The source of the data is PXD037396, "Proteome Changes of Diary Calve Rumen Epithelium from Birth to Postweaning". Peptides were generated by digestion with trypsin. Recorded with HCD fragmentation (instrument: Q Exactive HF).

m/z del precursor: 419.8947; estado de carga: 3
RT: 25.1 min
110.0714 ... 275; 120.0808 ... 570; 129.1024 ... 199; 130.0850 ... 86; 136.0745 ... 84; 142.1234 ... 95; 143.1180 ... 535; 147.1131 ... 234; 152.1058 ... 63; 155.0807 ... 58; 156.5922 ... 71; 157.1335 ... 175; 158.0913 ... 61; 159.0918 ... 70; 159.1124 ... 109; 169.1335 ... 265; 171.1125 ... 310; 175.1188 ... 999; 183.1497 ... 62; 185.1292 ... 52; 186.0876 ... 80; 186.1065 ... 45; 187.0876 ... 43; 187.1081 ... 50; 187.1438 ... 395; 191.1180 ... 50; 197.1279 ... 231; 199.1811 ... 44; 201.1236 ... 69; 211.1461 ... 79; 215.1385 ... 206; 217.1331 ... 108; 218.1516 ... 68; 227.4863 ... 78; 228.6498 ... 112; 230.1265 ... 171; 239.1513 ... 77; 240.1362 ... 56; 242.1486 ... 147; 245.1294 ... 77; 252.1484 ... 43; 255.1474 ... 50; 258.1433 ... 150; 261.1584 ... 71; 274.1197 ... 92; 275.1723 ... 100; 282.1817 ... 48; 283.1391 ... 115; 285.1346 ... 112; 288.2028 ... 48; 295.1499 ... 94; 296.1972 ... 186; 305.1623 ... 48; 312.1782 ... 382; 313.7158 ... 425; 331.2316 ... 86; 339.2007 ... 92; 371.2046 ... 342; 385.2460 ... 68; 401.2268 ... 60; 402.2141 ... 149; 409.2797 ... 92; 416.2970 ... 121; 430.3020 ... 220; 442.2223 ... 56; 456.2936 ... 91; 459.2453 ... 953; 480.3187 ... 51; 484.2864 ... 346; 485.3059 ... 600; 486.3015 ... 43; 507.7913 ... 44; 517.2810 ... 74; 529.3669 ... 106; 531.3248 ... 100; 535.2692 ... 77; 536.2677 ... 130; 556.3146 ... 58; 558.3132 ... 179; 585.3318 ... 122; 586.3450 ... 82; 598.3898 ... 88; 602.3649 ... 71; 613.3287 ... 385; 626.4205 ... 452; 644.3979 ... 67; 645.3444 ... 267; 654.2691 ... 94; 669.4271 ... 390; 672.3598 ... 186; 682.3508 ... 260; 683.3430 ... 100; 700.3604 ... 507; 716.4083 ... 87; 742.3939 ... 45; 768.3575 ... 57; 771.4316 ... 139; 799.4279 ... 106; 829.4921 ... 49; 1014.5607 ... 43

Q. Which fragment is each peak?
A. 110.0714 imm H | 120.0808 b2-NH3^2+ | 156.5922 y2^2+ | 158.0913 y1-NH3 | 175.1188 y1 | 186.1065 b3^2+ | 230.1265 y3^2+ | 239.1513 b2-NH3 | 295.1499 y2-NH3 | 312.1782 y2 | 371.2046 b3 | 442.2223 y3-NH3 | 456.2936 a4 | 459.2453 y3 | 484.2864 b4 | 558.3132 y4 | 585.3318 a5 | 613.3287 b5 | 645.3444 y5 | 682.3508 b6-H2O | 700.3604 b6 | 771.4316 a7 | 799.4279 b7

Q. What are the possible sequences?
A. VRDLESVFHR
Certainty: 99%
Probable co-eluting peptide: FPGQLNADLRK (3+, m/z 420.23): 147.1131 y1 | 245.1294 b2 | 416.2970 y3 | 531.3248 y4 | 602.3649 y5 | 716.4083 y6 | 829.4921 y7 | 1014.5607 y9